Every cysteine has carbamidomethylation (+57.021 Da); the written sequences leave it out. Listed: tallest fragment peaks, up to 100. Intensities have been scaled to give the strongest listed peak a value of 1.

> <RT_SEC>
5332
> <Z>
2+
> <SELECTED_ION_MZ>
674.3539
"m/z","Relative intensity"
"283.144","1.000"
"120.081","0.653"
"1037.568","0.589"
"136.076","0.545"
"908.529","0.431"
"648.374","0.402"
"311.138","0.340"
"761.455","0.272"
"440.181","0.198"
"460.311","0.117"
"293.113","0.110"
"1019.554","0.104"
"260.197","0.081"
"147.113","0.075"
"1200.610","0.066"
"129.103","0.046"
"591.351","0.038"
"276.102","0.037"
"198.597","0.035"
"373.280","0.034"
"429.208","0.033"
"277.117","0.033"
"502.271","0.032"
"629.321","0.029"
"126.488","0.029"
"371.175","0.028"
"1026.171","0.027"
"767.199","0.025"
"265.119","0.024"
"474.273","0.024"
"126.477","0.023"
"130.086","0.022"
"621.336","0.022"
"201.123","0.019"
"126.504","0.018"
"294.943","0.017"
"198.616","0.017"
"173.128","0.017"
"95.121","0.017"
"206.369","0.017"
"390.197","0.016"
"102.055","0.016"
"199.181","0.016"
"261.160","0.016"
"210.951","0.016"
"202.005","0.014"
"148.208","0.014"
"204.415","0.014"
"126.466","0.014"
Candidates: {"FYEFLGMSLLK": "99%"}
Chemical formula: C66H98N12O16S | Calculated monoisotopic mass: 1346.6944 Da | Mass error: -0.9 ppm | Intensity explained: 90% | Bonds covered: 9 of 10 | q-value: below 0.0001 | Protein: Lactoylglutathione lyase (SMACR_03451, A0A8S8ZWS3) | Position in protein: 65-75 | Protein's organism: Sordaria macrospora | Observed mass: 1346.693 Da
Peak assignments: a2 = 283.144, imm(F) = 120.081, y9 = 1037.568, imm(Y) = 136.076, y8 = 908.529, y6 = 648.374, b2 = 311.138, y7 = 761.455, b3 = 440.181, y4 = 460.311, int YE = 293.113, y9-H2O = 1019.554, y2 = 260.197, y1 = 147.113, y1-H2O = 129.103, y5 = 591.351, int GMS = 276.102, y3 = 373.280, int EF = 277.117, int YE-CO = 265.119, y1-NH3 = 130.086, int SL = 201.123, int SL-CO = 173.128, imm(E) = 102.055, int FL = 261.160

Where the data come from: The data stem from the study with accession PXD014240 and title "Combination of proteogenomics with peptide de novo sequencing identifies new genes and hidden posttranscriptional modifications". Species: Sordaria macrospora. Experimental condition: strain: R19027 (wild type); genotype: wild type; genome: PRJNA391581; material: mycelium; time: 7 days; medium: BMM liquid medium; method: trypsin digestion, pH 8. The peptides result from digestion with trypsin.